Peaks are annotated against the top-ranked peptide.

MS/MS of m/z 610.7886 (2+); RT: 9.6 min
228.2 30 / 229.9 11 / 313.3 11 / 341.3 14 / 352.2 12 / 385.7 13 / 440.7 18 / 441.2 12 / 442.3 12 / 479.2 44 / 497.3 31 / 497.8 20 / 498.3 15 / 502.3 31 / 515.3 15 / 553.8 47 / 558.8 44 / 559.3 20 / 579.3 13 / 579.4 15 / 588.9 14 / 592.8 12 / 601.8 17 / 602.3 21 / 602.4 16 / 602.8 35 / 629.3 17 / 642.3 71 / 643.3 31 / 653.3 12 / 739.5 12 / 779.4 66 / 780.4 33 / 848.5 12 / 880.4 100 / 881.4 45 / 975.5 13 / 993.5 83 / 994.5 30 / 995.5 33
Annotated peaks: 479.2 = y4, 642.3 = y5, 779.4 = y6, 880.4 = y7, 440.7 = y7++, 993.5 = y8, 497.3 = y8++, 553.8 = y9++, 228.2 = b2, 341.3 = b3, 442.3 = b4, 579.4 = b5, 975.5 = y8-H2O, 313.3 = a3, 601.8 = p-H2O++, 643.3 = y5 M+1, 780.4 = y6 M+1, 881.4 = y7 M+1, 994.5 = y8 M+1
Likeliest peptide: NIITHYN[Deamidated]C[Carbamidomethyl]GK, probability 90%
Error: -2.4 ppm | Matched intensity: 65% | Protein: Vacuolar morphogenesis protein 6 (VAM6, Q07468) | Protein positions: 1009-1018 | Protein's organism: Saccharomyces cerevisiae

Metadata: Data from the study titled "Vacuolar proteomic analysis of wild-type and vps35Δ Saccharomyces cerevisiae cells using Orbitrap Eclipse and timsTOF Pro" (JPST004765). Organism of origin: Saccharomyces cerevisiae. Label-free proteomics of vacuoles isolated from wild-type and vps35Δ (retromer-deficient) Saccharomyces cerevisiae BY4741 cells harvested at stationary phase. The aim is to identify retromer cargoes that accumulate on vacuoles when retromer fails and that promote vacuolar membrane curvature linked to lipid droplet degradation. Sample conditions: strain: BY4741; material: isolated vacuoles; genotype: vps35 deletion; time: stationary phase. Proteins were subjected to digestion with trypsin. Fragment m/z values are accurate only to about 0.5.